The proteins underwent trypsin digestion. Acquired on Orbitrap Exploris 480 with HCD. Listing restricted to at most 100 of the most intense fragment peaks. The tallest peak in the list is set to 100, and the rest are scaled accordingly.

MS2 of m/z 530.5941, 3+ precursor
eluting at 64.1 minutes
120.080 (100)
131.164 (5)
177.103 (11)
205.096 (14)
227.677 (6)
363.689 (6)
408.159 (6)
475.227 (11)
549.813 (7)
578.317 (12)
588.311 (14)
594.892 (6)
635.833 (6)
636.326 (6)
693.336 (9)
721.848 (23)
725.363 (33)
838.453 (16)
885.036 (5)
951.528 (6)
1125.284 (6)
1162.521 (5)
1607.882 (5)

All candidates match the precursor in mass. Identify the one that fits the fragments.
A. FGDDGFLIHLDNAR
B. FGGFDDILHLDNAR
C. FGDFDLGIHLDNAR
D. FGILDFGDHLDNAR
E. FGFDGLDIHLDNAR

Choice A (FGDDGFLIHLDNAR).

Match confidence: 0.99
Peaks accounted for:
  120.080 Imm-F
  725.363 y6
  721.848 y13^2
  838.453 y7
  588.311 y5
  205.096 b2
  578.317 y10^2
  475.227 y4
  177.103 a2
  693.336 y12^2
  549.813 y9^2
  951.528 y8
  635.833 y11^2